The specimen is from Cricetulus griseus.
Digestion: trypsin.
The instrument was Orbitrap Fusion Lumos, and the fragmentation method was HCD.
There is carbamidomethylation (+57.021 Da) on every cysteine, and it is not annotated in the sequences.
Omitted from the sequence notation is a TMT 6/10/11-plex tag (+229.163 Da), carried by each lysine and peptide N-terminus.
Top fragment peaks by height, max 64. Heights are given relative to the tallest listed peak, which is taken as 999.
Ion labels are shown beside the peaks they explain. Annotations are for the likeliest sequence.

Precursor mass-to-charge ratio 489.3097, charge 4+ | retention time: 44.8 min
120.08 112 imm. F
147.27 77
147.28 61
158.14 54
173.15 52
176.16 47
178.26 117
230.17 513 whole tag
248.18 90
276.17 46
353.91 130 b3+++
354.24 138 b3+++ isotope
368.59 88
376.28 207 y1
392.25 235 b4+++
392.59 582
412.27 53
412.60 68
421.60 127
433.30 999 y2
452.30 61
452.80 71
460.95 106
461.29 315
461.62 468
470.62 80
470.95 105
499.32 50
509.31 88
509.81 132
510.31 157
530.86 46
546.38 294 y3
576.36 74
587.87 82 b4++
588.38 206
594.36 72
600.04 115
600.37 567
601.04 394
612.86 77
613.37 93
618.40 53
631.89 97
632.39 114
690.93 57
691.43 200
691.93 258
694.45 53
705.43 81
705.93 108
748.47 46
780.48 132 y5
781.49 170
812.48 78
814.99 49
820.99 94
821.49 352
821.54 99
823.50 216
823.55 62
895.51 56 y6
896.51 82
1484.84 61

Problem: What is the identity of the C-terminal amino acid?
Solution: Lysine [K].

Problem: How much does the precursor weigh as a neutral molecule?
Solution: Applying (m/z − 1.00728) × 4 yields 1953.210 Da.

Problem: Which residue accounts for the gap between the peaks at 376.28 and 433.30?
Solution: Subtraction gives 57.02, which matches the residue mass of glycine (G) (57.02).

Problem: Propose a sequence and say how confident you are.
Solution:
* KKDDSFLGK (0.99)

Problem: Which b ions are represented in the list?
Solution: b3 and b4.

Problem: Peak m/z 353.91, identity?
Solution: It is b3+++ at m/z 353.91: the first 3 residues (KKD), charge 3+.

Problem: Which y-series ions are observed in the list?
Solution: y1, y2, y3, y5 and y6.